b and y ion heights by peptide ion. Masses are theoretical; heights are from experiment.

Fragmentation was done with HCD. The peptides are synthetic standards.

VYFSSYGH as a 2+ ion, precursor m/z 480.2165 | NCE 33
> 156.077 (100.0) y1
> 213.098 (91.0) y2
> 263.139 (39.0) b2
> 349.151 (2.0) y6++
> 376.162 (41.0) y3
> 463.194 (34.0) y4
> 550.226 (65.0) y5
> 697.294 (90.0) y6
> 860.357 (23.0) y7

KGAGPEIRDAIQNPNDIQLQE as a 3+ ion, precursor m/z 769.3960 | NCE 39
> 148.060 (27.0) y1
> 186.124 (5.4) b2
> 257.161 (10.8) b3
> 276.119 (32.4) y2
> 314.182 (9.5) b4
> 389.203 (8.1) y3
> 411.235 (2.7) b5
> 462.749 (13.5) b9++
> 498.267 (21.6) b10++
> 540.278 (6.8) b6
> 554.809 (23.0) b11++
> 618.838 (64.8) b12++
> 653.362 (13.5) b7
> 675.860 (100.0) b13++
> 724.386 (6.8) b14++
> 781.408 (13.5) b15++
> 809.463 (4.1) b8
> 838.921 (97.3) b16++
> 895.463 (13.5) b17++
> 924.490 (14.9) b9
> 959.492 (5.4) b18++
> 995.527 (9.5) b10
> 1108.611 (24.3) b11
> 1236.670 (20.3) b12
> 1350.712 (21.6) b13

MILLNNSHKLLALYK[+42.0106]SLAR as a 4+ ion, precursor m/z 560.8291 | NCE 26
> 175.119 (5.0) y1
> 223.640 (3.0) y4++
> 245.132 (39.0) b2
> 246.156 (12.0) y2
> 308.692 (13.0) y5++
> 358.216 (15.0) b3
> 359.240 (14.0) y3
> 390.224 (21.0) y6++
> 446.272 (100.0) y4
> 446.766 (7.0) y7++
> 471.300 (3.0) b4
> 482.285 (4.0) y8++
> 487.959 (2.0) b13+++
> 538.827 (4.0) y9++
> 542.313 (4.0) b14+++
> 582.832 (1.0) b10++
> 585.343 (1.0) b5
> 590.672 (7.0) y15+++
> 595.369 (10.0) y10++
> 616.378 (54.0) y5
> 628.367 (18.0) y16+++
> 639.374 (5.0) b11++
> 659.416 (2.0) y11++
> 666.062 (72.0) y17+++
> 674.892 (15.0) b12++
> 699.386 (1.0) b6
> 703.756 (21.0) y18+++
> 727.946 (4.0) y12++
> 731.434 (16.0) b13++
> 779.441 (41.0) y6
> 812.966 (14.0) b14++
> 828.483 (4.0) y14++
> 885.505 (17.0) y15++
> 892.525 (11.0) y7
> 942.047 (9.0) y16++
> 963.562 (12.0) y8
> 1033.595 (1.0) b18++
> 1076.646 (4.0) y9

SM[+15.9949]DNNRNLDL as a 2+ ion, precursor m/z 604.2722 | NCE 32
> 132.102 (22.0) y1
> 235.075 (39.0) b2
> 247.129 (36.0) y2
> 350.102 (11.0) b3
> 360.213 (2.0) y3
> 367.648 (8.0) b6++
> 424.669 (25.0) b7++
> 481.211 (9.0) b8++
> 538.725 (13.0) b9++
> 630.357 (11.0) y5
> 734.289 (13.0) b6
> 744.400 (22.0) y6
> 848.332 (41.0) b7
> 858.443 (33.0) y7
> 961.416 (17.0) b8
> 973.470 (100.0) y8
> 1076.443 (15.0) b9

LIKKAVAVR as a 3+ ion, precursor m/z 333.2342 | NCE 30
> 175.119 (57.0) y1
> 222.650 (1.0) y4++
> 227.175 (4.0) b2
> 242.186 (9.0) b4++
> 274.187 (16.0) y2
> 277.705 (1.0) b5++
> 322.216 (11.0) y6++
> 345.224 (73.0) y3
> 386.264 (51.0) y7++
> 442.806 (16.0) y8++
> 444.293 (35.0) y4
> 515.330 (100.0) y5
> 554.402 (4.0) b5
> 643.425 (98.0) y6
> 771.520 (7.0) y7

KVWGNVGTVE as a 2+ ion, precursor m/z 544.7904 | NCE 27
> 148.060 (97.0) y1
> 228.171 (12.0) b2
> 247.129 (62.0) y2
> 342.695 (3.0) b6++
> 348.177 (3.0) y3
> 371.206 (6.0) b7++
> 405.198 (6.0) y4
> 414.250 (16.0) b3
> 421.730 (14.0) b8++
> 471.271 (5.0) b4
> 504.266 (4.0) y5
> 585.314 (10.0) b5
> 675.331 (4.0) y7
> 684.383 (26.0) b6
> 741.404 (20.0) b7
> 842.452 (100.0) b8
> 861.410 (21.0) y8
> 941.520 (56.0) b9
> 960.479 (7.0) y9